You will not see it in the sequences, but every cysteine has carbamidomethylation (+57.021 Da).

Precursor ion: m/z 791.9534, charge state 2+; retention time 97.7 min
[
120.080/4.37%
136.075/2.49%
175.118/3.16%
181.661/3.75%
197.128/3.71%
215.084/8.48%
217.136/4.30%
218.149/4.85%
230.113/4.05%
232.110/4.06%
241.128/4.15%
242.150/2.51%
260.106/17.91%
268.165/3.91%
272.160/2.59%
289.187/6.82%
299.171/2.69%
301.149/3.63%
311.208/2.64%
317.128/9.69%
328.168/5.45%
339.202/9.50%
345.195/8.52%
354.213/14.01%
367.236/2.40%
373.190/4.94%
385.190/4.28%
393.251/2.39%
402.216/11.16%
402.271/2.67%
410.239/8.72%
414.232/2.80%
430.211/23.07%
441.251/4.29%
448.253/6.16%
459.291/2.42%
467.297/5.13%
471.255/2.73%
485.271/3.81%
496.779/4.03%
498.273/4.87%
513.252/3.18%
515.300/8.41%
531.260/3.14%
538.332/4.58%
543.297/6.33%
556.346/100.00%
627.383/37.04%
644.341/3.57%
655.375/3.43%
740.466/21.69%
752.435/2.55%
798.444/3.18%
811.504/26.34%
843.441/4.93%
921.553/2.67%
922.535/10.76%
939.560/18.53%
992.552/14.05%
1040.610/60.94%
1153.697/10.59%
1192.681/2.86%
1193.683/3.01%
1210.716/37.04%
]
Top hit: AGMIGITQALAPGLAAK
Probability correct: 99%
Mods: none
Bond coverage: 13 of 16
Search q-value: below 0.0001
Source protein: 3-oxoacyl-[acyl-carrier-protein] reductase [NADH] (fabG4, I6Y778)
Measured neutral mass: 1581.892 Da
Annotation:
[
120.080/4.37% (n/a)
136.075/2.49% (n/a)
175.118/3.16% (n/a)
181.661/3.75% (n/a)
197.128/3.71% (n/a)
215.084/8.48% (n/a)
217.136/4.30% (n/a)
218.149/4.85% (y2)
230.113/4.05% (internal-TQ)
232.110/4.06% (a3)
241.128/4.15% (n/a)
242.150/2.51% (internal-GLA)
260.106/17.91% (b3)
268.165/3.91% (internal-PGL)
272.160/2.59% (y3-NH3)
289.187/6.82% (y3)
299.171/2.69% (n/a)
301.149/3.63% (internal-TQA)
311.208/2.64% (n/a)
317.128/9.69% (n/a)
328.168/5.45% (n/a)
339.202/9.50% (internal-LAPG)
345.195/8.52% (a4)
354.213/14.01% (n/a)
367.236/2.40% (n/a)
373.190/4.94% (b4)
385.190/4.28% (n/a)
393.251/2.39% (n/a)
402.216/11.16% (a5)
402.271/2.67% (y4)
410.239/8.72% (internal-PGLAA)
414.232/2.80% (internal-ITQA)
430.211/23.07% (b5)
441.251/4.29% (n/a)
448.253/6.16% (n/a)
459.291/2.42% (y5)
467.297/5.13% (n/a)
471.255/2.73% (n/a)
485.271/3.81% (n/a)
496.779/4.03% (n/a)
498.273/4.87% (n/a)
513.252/3.18% (n/a)
515.300/8.41% (a6)
531.260/3.14% (n/a)
538.332/4.58% (n/a)
543.297/6.33% (b6)
556.346/100.00% (y6)
627.383/37.04% (y7)
644.341/3.57% (b7)
655.375/3.43% (n/a)
740.466/21.69% (y8)
752.435/2.55% (n/a)
798.444/3.18% (n/a)
811.504/26.34% (y9)
843.441/4.93% (b9)
921.553/2.67% (n/a)
922.535/10.76% (y10-NH3)
939.560/18.53% (y10)
992.552/14.05% (n/a)
1040.610/60.94% (y11)
1153.697/10.59% (y12)
1192.681/2.86% (n/a)
1193.683/3.01% (y13-NH3)
1210.716/37.04% (y13)
]

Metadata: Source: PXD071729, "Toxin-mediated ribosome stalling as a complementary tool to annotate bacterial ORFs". The analysed material came from Mycobacterium tuberculosis H37Rv. Digest: trypsin. The measurements were made on Orbitrap Eclipse.